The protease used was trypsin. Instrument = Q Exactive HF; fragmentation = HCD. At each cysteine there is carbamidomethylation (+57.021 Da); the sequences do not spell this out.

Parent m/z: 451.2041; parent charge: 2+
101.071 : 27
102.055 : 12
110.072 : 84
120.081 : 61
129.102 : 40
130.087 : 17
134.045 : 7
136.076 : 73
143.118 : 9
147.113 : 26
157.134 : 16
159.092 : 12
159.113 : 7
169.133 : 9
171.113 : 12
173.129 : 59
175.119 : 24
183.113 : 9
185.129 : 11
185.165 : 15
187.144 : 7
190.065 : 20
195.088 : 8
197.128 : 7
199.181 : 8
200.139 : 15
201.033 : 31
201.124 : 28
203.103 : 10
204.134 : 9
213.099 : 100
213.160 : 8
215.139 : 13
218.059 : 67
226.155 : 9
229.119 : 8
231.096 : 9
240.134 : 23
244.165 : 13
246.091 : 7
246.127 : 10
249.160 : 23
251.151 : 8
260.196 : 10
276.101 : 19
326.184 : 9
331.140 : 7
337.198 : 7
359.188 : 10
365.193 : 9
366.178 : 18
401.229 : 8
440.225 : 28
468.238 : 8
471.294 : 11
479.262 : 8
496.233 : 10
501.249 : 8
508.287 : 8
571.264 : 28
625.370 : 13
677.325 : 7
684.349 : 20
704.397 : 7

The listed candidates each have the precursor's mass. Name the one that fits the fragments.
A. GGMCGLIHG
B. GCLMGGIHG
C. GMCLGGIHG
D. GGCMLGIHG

GCLMGGIHG, candidate B. How many b and y ions does each candidate match? 3 for A, 7 for B, 3 for C and 2 for D.

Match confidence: near certain, 99%
Peak identities:
* 110.072 = H immonium
* 190.065 = a2
* 195.088 = y2-H2O
* 213.099 = y2
* 218.059 = b2
* 246.091 = MGG internal
* 326.184 = y3
* 331.140 = b3
* 365.193 = y4-H2O
* 440.225 = y5
* 571.264 = y6
* 684.349 = y7